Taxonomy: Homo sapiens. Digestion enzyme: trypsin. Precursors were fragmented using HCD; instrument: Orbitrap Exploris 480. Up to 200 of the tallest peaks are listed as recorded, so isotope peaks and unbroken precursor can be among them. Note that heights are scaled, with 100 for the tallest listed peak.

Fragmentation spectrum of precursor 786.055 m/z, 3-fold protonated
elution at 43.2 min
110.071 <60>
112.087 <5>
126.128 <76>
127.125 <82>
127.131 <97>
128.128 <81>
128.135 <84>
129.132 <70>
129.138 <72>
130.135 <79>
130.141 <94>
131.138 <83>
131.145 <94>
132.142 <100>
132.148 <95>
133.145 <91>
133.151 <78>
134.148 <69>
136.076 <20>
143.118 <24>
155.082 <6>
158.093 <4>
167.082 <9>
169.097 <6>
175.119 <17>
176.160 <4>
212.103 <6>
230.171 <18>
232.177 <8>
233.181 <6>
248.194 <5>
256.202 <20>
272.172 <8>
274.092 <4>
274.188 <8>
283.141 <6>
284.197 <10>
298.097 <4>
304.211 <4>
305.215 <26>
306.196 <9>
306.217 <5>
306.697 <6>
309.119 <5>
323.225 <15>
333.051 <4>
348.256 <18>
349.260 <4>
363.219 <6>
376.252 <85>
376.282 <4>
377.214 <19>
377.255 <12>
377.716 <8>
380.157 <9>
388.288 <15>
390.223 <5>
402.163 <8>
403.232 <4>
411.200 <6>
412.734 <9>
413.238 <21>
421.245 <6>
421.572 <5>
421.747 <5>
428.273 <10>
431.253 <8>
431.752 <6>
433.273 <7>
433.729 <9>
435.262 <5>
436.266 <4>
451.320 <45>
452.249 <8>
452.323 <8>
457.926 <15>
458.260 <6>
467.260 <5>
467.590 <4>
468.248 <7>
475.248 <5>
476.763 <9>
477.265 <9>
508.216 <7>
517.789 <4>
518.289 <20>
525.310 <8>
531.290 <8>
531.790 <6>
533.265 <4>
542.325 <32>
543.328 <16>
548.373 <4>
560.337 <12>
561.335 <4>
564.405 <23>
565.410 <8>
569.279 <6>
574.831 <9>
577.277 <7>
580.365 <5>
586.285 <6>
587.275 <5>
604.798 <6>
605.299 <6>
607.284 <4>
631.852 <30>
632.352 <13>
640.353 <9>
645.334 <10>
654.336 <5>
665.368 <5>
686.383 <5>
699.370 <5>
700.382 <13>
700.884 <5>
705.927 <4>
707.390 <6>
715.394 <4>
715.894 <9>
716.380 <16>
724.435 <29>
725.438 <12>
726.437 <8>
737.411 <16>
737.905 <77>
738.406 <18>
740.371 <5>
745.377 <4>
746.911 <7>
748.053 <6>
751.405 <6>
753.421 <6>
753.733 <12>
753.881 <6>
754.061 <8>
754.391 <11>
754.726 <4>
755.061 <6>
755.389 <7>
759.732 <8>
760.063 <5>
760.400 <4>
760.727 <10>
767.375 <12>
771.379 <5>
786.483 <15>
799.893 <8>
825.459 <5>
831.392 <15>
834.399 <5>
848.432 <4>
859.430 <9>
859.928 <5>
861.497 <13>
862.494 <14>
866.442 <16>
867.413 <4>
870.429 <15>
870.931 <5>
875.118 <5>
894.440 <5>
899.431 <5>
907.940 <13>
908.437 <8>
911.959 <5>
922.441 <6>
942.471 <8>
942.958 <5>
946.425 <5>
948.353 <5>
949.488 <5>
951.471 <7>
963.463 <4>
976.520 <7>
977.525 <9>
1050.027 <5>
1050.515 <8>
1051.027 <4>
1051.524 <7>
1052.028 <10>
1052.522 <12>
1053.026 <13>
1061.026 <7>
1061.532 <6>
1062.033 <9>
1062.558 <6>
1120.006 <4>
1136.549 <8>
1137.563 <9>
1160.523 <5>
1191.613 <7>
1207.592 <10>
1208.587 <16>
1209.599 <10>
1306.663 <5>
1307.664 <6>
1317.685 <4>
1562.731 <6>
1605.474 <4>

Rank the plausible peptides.
[+304.2071]-APS[+79.9663]PNAQVAC[+57.0215]DHC[+57.0215]LK[+304.2071]
ID confidence: 99%

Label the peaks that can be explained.
  110.07 H immonium
  126.13 reporter ion
  127.13 reporter ion
  127.13 reporter ion
  128.13 reporter ion
  128.14 reporter ion
  129.13 reporter ion
  129.14 reporter ion
  130.14 reporter ion
  130.14 reporter ion
  131.14 reporter ion
  131.15 reporter ion
  132.14 reporter ion
  132.15 reporter ion
  133.15 reporter ion
  133.15 reporter ion
  134.15 reporter ion
  283.14 PNA internal
  305.22 tag ion
  306.22 tag ion M+1
  348.26 a(1)
  349.26 a(1) M+1
  376.25 b(1)
  377.26 b(1) M+1
  411.20 PNAQ internal
  431.25 y(4)(2+)
  431.75 y(4)(2+) M+1
  451.32 y(1)
  452.32 y(1) M+1
  542.33 b(3)-H3PO4
  543.33 b(3)-H3PO4 M+1
  564.41 y(2)
  565.41 y(2) M+1
  724.44 y(3)
  725.44 y(3) M+1
  726.44 y(3) M+2
  753.42 b(5)-H3PO4
  861.50 y(4)
  862.49 y(4) M+1
  894.44 a(6)
  922.44 b(6)
  976.52 y(5)
  977.53 y(5) M+1
  1136.55 y(6)
  1207.59 y(7)
  1306.66 y(8)
  1307.66 y(8) M+1

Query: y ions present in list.
y1, y2, y3, y4, y5, y6, y7 and y8.

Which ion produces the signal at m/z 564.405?
It is y(2) at m/z 564.405: the last 2 residues (LK), charge 1+.

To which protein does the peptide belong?
E3 ubiquitin/ISG15 ligase TRIM25 (TRIM25, Q14258), residues 98 to 112.

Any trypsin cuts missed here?
None present.